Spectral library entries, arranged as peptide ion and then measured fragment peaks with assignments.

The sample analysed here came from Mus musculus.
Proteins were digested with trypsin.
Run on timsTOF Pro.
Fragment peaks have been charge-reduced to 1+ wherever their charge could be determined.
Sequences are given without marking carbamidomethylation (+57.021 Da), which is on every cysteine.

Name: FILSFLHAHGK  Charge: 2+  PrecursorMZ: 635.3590
219.108	41	?
233.162	222	a2
251.110	32	?
261.157	99	b2
323.188	69	?
328.153	33	?
330.182	55	?
341.190	305	y3
349.188	77	?
374.242	60	b3
407.217	55	?
412.231	194	y4
423.223	32	?
437.248	52	?
461.277	91	b4
487.252	66	?
490.286	35	?
496.276	32	y9-H2O^2
513.250	68	?
516.267	40	?
531.277	57	?
532.279	73	?
549.286	190	y5
556.287	131	?
556.775	59	?
565.308	38	?
570.336	50	?
587.961	45	?
611.580	40	?
618.351	42	?
627.814	42	?
633.302	45	?
641.384	48	?
662.373	355	y6
669.375	189	?
681.349	68	?
693.342	105	?
703.425	35	b6-H2O
730.158	41	?
764.898	31	?
771.444	41	?
773.115	36	?
791.425	31	?
806.429	141	?
809.441	462	y7
813.479	44	?
830.457	53	?
830.496	40	a7
858.484	118	b7
870.540	40	?
870.598	39	?
881.488	41	?
882.461	45	?
896.471	758	y8
897.651	31	?
958.558	38	?
991.546	66	y9-H2O
1003.560	33	?
1009.555	999	y9
1039.594	38	?
1122.642	127	y10
1252.686	103	?
1252.783	70	?
1533.814	43	?
Estimated probability: 0.99